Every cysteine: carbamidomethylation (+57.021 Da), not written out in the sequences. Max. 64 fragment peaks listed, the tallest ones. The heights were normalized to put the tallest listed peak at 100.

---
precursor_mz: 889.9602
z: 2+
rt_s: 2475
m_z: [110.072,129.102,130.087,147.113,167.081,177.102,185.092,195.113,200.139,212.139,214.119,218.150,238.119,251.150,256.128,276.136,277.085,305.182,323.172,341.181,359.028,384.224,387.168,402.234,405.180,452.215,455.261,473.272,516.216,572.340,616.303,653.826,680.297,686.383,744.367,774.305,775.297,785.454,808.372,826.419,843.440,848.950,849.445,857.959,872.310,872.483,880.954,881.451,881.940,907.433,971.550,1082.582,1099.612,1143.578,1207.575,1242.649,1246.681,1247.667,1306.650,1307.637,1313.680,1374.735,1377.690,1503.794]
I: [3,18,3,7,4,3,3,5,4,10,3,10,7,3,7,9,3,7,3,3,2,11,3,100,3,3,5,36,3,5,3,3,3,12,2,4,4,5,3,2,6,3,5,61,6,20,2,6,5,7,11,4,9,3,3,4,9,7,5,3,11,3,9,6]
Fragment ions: 129.10: y(1)-H2O, 130.09: y(1)-NH3, 147.11: y(1), 167.08: internal PS-H2O, 185.09: internal PS, 200.14: y(2)-H2O, 212.14: b(2)-CH4SO, 214.12: internal VN, 218.15: y(2), 238.12: internal APS-H2O, 256.13: internal APS, 276.14: b(2), 277.09: internal M(+15.99)E, 305.18: y(3), 341.18: b(3)-CH4SO, 384.22: y(4)-H2O, 387.17: b(3)-H2O, 402.23: y(4), 405.18: b(3), 455.26: y(5)-H2O, 473.27: y(5), 516.22: b(4)-NH3, 572.34: y(6), 653.83: b(11)++, 686.38: y(7), 744.37: b(6)-CH4SO, 785.45: y(8), 808.37: b(6), 843.44: b(7)-CH4SO, 857.96: parent-CH4SO++, 872.48: y(9), 880.95: parent-H2O++, 881.45: parent-NH3++, 907.43: b(7), 971.55: y(10), 1082.58: y(11)-NH3, 1099.61: y(11), 1143.58: b(10)-CH4SO, 1207.58: b(10), 1242.65: b(11)-CH4SO, 1246.68: y(12), 1306.65: b(11), 1313.68: b(12)-CH4SO, 1374.74: y(13), 1377.69: b(12)
Suggested sequence: KM(+15.99)EQFQVSVNVAPSAK
Probability: 99%
Modified residues: oxidation on M2
Chemical formula: C77H127N21O25S
Theoretical neutral mass: 1777.9033 Da
Error: +1.4 ppm
Matched intensity: 86%

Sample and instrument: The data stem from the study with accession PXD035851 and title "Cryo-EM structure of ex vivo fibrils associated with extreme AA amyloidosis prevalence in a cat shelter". The biological material was derived from Felis catus. Conditions of this sample: strain: domestic short hair; material: kidney; health: AA amyloidosis with renal failure; setting: animal shelter. Protease for the digest: trypsin. Which instrument and fragmentation? Q Exactive and HCD.